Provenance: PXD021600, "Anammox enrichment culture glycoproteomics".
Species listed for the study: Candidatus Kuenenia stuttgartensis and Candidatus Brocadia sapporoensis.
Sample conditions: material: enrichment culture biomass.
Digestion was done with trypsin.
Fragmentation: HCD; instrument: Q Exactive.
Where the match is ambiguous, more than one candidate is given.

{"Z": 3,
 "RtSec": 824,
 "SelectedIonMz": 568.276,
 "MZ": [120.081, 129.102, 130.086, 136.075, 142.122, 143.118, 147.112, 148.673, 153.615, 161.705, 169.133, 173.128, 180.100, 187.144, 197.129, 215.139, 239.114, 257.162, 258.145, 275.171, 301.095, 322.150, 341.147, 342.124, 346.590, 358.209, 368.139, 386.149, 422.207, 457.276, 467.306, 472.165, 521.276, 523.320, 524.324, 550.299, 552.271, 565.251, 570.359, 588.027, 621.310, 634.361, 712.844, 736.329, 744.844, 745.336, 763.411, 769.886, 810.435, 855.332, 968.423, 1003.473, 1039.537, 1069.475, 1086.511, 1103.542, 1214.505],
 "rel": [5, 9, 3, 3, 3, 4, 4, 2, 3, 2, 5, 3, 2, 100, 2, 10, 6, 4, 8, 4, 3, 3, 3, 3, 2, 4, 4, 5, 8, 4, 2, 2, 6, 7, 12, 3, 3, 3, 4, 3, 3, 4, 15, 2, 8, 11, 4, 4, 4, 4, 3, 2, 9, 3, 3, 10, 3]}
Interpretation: TIM[Oxidation]THPDQELVM[Oxidation]QK
Match confidence: high
Runners-up: none close
Explained intensity: 69%
Cleavages seen: 8 of 13
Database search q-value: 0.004
Protein: Big-1 domain-containing protein (BIY37_00310, A0A1V6M3I7)
Location: 266-279
Neutral mass: 1701.806 Da
Peaks accounted for:
| m/z | ion |
|---|---|
| 147.112 | y1 +K |
| 275.171 | y2 +Q |
| 422.207 | y3 +M[Oxidation] |
| 521.276 | y4 +V |
| 634.361 | y5 +L |
| 763.411 | y6 +E |
| 1103.542 | y9 +PDQ |
| 552.271 | y9^2+ |
| 744.844 | y12^2+ +M[Oxidation]TH |
| 215.139 | b2 +TI |
| 129.102 | y1-H2O |
| 130.086 | y1-NH3 |
| 257.162 | y2-H2O |
| 258.145 | y2-NH3 |
| 358.209 | y3-CH4SO |
| 457.276 | y4-CH4SO |
| 570.359 | y5-CH4SO |
| 1039.537 | y9-CH4SO |
| 1086.511 | y9-NH3 |
| 712.844 | y12-CH4SO^2+ |
| 736.329 | y12-NH3^2+ |
| 197.129 | b2-H2O |
| 187.144 | a2 |
| 239.114 | TH internal |
| 341.147 | PDQ internal |
| 368.139 | M[Oxidation]TH-H2O internal |
| 386.149 | M[Oxidation]TH internal |